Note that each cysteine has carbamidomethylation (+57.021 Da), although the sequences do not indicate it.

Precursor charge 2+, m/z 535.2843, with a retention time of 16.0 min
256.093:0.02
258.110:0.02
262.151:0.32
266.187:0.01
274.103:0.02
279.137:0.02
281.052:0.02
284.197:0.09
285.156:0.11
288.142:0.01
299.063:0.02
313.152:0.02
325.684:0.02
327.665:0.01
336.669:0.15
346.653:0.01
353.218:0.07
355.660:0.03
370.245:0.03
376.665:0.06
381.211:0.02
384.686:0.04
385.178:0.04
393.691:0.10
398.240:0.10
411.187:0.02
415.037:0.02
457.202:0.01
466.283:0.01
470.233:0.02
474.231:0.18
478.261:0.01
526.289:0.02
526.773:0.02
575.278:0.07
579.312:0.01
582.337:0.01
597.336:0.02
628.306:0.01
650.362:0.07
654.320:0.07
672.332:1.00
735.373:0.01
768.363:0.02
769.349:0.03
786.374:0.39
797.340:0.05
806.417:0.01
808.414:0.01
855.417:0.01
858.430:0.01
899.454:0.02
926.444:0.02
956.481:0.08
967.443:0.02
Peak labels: [(262.15, "y2"), (266.19, "b3-H2O"), (279.14, "y5-H2O^2"), (284.20, "b3"), (285.16, "int GIN"), (288.14, "y5^2"), (313.15, "int NPT"), (327.67, "y6-H2O^2"), (336.67, "y6^2"), (370.25, "a4"), (381.21, "b4-NH3"), (384.69, "y7-H2O^2"), (385.18, "y7-NH3^2"), (393.69, "y7^2"), (398.24, "b4"), (411.19, "int PTPD"), (457.20, "y4-NH3"), (470.23, "y9-NH3^2"), (474.23, "y4"), (478.26, "b5-NH3"), (526.77, "precursor-NH3^2"), (575.28, "y5"), (579.31, "b6-NH3"), (654.32, "y6-H2O"), (672.33, "y6"), (768.36, "y7-H2O"), (769.35, "y7-NH3"), (786.37, "y7"), (808.41, "b8"), (899.45, "y8"), (956.48, "y9")]
Peptide candidates: {"LGINPTPDSR": 0.99}
Elemental formula: C45H76N14O16
Mass error: -2.2 ppm
Explained intensity: 84%
Bonds covered: 7 of 9
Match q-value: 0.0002
Peptide ends: one end was not made by the enzyme
Residues the ladder does not order: P7-D8, S9-R10

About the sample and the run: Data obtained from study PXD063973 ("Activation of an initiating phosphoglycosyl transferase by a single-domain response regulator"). Source organism: Myxococcus xanthus DK 1622. Experimental condition: strain: DK1622 background; material: cells. Protein digestion was performed with trypsin. Recorded with HCD fragmentation (instrument: Orbitrap Exploris 480).